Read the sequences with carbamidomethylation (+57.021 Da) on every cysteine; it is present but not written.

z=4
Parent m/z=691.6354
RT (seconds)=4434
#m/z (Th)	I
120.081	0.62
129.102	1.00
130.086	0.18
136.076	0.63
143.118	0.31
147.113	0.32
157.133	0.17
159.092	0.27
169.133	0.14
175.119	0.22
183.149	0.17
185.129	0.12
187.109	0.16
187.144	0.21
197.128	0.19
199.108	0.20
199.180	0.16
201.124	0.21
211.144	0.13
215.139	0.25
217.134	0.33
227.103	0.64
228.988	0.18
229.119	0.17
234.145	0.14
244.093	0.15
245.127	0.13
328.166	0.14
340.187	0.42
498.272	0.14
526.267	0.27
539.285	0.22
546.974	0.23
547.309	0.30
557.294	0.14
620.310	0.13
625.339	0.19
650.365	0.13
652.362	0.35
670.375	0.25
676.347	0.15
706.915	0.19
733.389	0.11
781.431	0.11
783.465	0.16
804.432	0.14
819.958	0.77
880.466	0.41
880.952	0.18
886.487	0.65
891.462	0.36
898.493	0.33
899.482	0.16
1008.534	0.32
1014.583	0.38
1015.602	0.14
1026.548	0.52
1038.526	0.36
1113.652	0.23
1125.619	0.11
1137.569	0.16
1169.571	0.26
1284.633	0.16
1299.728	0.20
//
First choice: EGEKILIDAGVPEIWVKPLLEEASK (0.98)
Modified residues: none | Neutral mass: 2762.512 Da | Order taken from the database: E1-I5, A9-G10, P12-E13, P18-L19, L20-A23
Assigned peaks: 129.102 -> y(1)-H2O, 130.086 -> y(1)-NH3, 147.113 -> y(1), 159.092 -> immonium W, 234.145 -> y(2), 244.093 -> int(DAG), 340.187 -> int(PEI), 526.267 -> int(PEIW), 539.285 -> b(5)-H2O, 546.974 -> y(14)^3, 547.309 -> y(14)^3 M+1, 557.294 -> b(5), 625.339 -> int(PEIWV), 650.365 -> y(11)^2, 652.362 -> b(6)-H2O, 670.375 -> b(6), 676.347 -> y(6), 706.915 -> y(12)^2, 783.465 -> b(7), 819.958 -> y(14)^2, 880.466 -> b(8)-H2O, 886.487 -> y(8), 898.493 -> b(8), 1008.534 -> b(10)-H2O, 1014.583 -> y(9), 1026.548 -> b(10), 1113.652 -> y(10), 1125.619 -> b(11), 1299.728 -> y(11)
Likely also present: LTMFSAIDNLMK/2 at m/z 692.36, with 215.139 -> b(2), 620.310 -> y(5), 733.389 -> y(6), 804.432 -> y(7), 891.462 -> y(8), 1038.526 -> y(9), 1169.571 -> y(10)

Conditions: Conditions of this sample: organism: Metallosphaera javensis; material: whole cells; treatment: none (host monoculture). Digest: trypsin. Instrument: Orbitrap Exploris 480 (fragmentation by HCD).